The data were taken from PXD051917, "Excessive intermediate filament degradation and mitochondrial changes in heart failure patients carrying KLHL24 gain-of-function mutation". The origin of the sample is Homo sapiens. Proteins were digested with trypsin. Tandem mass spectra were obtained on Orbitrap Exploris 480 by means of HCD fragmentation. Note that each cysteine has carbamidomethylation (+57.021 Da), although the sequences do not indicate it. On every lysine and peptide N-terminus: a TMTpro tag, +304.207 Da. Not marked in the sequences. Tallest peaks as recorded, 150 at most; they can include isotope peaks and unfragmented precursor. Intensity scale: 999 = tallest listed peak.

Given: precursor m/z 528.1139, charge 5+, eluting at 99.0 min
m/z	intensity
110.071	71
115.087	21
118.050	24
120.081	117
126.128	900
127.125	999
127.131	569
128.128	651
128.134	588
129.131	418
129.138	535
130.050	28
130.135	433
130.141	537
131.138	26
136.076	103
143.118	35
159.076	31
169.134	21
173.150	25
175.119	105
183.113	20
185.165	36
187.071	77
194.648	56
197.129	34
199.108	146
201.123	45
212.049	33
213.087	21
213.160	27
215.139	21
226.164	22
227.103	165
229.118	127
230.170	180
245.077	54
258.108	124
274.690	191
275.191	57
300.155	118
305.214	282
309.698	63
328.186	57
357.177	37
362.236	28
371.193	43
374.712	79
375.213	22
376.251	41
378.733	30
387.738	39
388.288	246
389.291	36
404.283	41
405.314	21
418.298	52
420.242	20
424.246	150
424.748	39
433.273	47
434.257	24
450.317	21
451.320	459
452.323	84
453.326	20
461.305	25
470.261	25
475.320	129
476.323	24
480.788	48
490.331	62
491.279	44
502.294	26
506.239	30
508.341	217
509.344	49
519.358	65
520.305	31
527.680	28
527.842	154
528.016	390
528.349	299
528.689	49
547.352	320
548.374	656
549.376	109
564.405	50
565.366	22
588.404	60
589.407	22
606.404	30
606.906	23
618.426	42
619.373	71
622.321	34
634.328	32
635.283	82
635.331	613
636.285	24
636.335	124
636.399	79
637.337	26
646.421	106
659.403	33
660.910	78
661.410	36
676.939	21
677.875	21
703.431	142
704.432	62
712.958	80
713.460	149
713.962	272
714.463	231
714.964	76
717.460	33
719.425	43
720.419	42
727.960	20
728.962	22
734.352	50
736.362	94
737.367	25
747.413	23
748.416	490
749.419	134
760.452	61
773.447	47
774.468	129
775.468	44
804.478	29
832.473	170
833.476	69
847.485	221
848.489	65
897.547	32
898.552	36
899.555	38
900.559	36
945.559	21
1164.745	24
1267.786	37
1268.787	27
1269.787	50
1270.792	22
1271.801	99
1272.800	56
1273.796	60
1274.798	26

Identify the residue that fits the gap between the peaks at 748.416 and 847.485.
They sit 99.069 apart, and that matches valine (V) (residue mass 99.068).

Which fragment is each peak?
[(451.320, "y1 +K"), (226.164, "y1++"), (548.374, "y2 +P"), (274.690, "y2++"), (774.468, "y4 +PE"), (387.738, "y4++"), (660.910, "y7++ +GGK"), (376.251, "b1 +A"), (433.273, "b2 +G"), (520.305, "b3 +S"), (635.331, "b4 +D"), (748.416, "b5 +L"), (847.485, "b6 +V"), (659.403, "y3-H2O"), (378.733, "y4-H2O++"), (502.294, "b3-H2O"), (720.419, "a5"), (258.108, "internal DAA"), (300.155, "internal LDA"), (328.186, "internal DLV"), (357.177, "internal DAAV"), (371.193, "internal LDAA"), (547.352, "internal GGK"), (646.421, "internal VGGK"), (305.214, "intact tag"), (126.128, "reporter"), (127.125, "reporter"), (127.131, "reporter"), (128.128, "reporter"), (128.134, "reporter"), (129.131, "reporter"), (129.138, "reporter"), (130.135, "reporter"), (130.141, "reporter"), (131.138, "reporter"), (275.191, "y2++ 13C"), (452.323, "y1 13C"), (453.326, "y1 13C2"), (549.376, "y2 13C"), (636.335, "b4 13C"), (637.337, "b4 13C2"), (661.410, "y7++ 13C"), (749.419, "b5 13C"), (775.468, "y4 13C"), (848.489, "b6 13C")]

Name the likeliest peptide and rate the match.
AGSDLVLDAAVGGKPEPK
Certainty: firm
Apparently also in the isolation window: GIIDELQGK (3+, m/z 527.65): b2 475.320, y2 508.341, b3 588.404, y3 636.399, b4 703.431, b5 832.473, b6 945.559